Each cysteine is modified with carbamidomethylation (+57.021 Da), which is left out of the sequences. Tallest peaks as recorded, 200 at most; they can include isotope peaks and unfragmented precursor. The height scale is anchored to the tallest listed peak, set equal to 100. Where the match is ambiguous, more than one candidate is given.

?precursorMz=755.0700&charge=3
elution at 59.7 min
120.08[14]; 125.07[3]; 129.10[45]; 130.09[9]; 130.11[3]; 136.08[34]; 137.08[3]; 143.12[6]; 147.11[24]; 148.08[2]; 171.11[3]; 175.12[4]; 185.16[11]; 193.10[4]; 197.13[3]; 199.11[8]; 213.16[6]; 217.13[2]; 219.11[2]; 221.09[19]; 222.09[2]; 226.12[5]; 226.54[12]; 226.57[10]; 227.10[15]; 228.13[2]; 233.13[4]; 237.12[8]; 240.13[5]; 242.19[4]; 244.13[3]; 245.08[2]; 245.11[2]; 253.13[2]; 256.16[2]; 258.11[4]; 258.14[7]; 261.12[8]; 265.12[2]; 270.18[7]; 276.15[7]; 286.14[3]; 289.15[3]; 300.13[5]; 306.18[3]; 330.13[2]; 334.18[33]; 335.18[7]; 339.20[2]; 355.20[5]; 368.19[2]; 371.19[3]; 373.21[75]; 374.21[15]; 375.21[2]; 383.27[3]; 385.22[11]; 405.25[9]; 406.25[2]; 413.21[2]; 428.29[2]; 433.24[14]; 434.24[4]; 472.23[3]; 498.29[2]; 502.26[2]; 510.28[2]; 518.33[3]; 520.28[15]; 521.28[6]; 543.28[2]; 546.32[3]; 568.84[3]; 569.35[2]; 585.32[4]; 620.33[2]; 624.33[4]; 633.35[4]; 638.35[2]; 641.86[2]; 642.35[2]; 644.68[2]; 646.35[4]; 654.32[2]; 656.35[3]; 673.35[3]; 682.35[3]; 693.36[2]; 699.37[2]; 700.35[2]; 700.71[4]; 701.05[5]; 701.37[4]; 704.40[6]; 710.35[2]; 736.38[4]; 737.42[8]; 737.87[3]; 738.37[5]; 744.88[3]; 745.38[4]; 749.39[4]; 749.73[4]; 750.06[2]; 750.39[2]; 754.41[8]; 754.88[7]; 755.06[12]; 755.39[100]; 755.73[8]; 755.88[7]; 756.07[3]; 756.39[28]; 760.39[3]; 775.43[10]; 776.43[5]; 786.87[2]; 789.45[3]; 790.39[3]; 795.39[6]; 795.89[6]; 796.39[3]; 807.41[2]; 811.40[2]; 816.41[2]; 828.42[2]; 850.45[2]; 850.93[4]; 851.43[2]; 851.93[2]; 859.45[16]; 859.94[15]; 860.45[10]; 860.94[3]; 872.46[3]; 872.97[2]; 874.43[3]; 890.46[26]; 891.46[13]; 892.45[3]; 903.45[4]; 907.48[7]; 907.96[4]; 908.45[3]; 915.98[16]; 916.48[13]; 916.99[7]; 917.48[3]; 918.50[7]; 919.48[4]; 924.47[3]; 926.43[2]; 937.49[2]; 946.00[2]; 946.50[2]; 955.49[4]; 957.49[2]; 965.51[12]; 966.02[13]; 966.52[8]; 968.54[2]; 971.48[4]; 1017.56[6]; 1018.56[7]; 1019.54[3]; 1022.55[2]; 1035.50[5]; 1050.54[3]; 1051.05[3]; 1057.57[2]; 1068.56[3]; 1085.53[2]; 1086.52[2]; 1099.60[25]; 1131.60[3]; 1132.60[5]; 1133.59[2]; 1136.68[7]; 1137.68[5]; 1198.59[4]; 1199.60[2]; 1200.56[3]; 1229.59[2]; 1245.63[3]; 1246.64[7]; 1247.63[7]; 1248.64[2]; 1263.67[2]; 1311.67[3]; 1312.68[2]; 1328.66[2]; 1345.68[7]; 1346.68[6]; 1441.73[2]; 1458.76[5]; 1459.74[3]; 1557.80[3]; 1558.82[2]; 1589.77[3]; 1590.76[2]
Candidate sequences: {"YGIVIKDEVNNKDAALFPEK": "99%"}
PTMs: none; Chemical formula: C103H163N25O32; Precursor mass error: -0.6 ppm; Intensity explained: 60%; Source protein: Glycosylase (Ferpe_1775, H9UE85); Location: 124-143; Species: Fervidobacterium pennivorans; Measured neutral mass: 2262.188 Da; Residues whose order the peaks leave open: none
Marked peaks: 120.08 [Imm-F]; 129.10 [y1-H2O]; 130.09 [y1-NH3]; 130.11 [y1-H2O isotope]; 136.08 [Imm-Y]; 137.08 [Imm-Y isotope]; 143.12 [internal GI-CO]; 147.11 [y1]; 171.11 [internal GI]; 185.16 [internal IV-CO]; 193.10 [a2]; 199.11 [internal PE-CO]; 213.16 [internal IV]; 221.09 [b2]; 222.09 [b2 isotope]; 227.10 [internal PE]; 242.19 [internal IK]; 244.13 [internal KD]; 245.08 [internal DE]; 256.16 [internal AAL]; 258.11 [internal DAA]; 258.14 [y2-H2O]; 270.18 [internal GIV]; 276.15 [y2]; 306.18 [a3]; 334.18 [b3]; 335.18 [b3 isotope]; 355.20 [y3-H2O]; 371.19 [internal DAAL]; 373.21 [y3]; 374.21 [y3 isotope]; 375.21 [y3 2nd isotope]; 383.27 [internal GIVI]; 405.25 [a4]; 406.25 [a4 isotope]; 433.24 [b4]; 502.26 [y4-H2O]; 518.33 [a5]; 520.28 [y4]; 521.28 [y4 isotope]; 546.32 [b5]; 633.35 [y5]; 673.35 [y12++]; 700.71 [y19+++]; 704.40 [y6]; 736.38 [b13-NH3++]; 737.87 [y13++]; 744.88 [b13++]; 745.38 [b13++ isotope]; 749.39 [precursor-NH3+++]; 749.73 [precursor-NH3+++ isotope]; 750.06 [precursor-NH3+++ 2nd isotope]; 750.39 [precursor-NH3+++ 3rd isotope]; 755.06 [precursor+++]; 775.43 [y7]; 776.43 [y7 isotope]; 786.87 [y14-NH3++]; 789.45 [b7]; 795.39 [y14++]; 795.89 [y14++ isotope]; 796.39 [y14++ 2nd isotope]; 807.41 [b15-NH3++]; 850.45 [y15-H2O++]; 850.93 [y15-NH3++]; 851.43 [y15-NH3++ isotope]; 851.93 [y15-NH3++ 2nd isotope]; 859.45 [y15++]; 859.94 [y15++ isotope]; 860.45 [y15++ 2nd isotope]; 860.94 [y15++ 3rd isotope]; 872.46 [b16++]; 872.97 [b16++ isotope]; 890.46 [y8]; 891.46 [y8 isotope]; 907.48 [y16-NH3++]; 915.98 [y16++]; 916.48 [y16++ isotope]; 916.99 [y16++ 2nd isotope]; 917.48 [y16++ 3rd isotope]; 918.50 [b8]; 937.49 [b17-NH3++]; 946.00 [b17++]; 946.50 [b17++ isotope]; 965.51 [y17++]; 966.02 [y17++ isotope]; 966.52 [y17++ 2nd isotope]; 1017.56 [b9]; 1018.56 [y9]; 1050.54 [b19-NH3++]; 1051.05 [b19-NH3++ isotope]; 1131.60 [b10]; 1132.60 [y10]; 1229.59 [y11-NH3]; 1245.63 [b11]; 1246.64 [y11]; 1589.77 [y14]

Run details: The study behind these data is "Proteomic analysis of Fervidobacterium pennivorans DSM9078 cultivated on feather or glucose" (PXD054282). Sample source (organism): Fervidobacterium pennivorans DSM 9078. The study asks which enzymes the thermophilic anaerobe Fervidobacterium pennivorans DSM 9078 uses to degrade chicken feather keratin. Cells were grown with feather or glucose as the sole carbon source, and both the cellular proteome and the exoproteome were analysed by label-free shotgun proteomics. Proteins were extracted by bead-beating, briefly run into SDS-PAGE as a single band, alkylated and digested with trypsin. Peptides were analysed on an Orbitrap Exploris 480 in data-dependent mode and quantified by spectral counting. Sample conditions: strain: DSM 9078; genome: CP003260. enzyme=trypsin. Spectra from Orbitrap Exploris 480.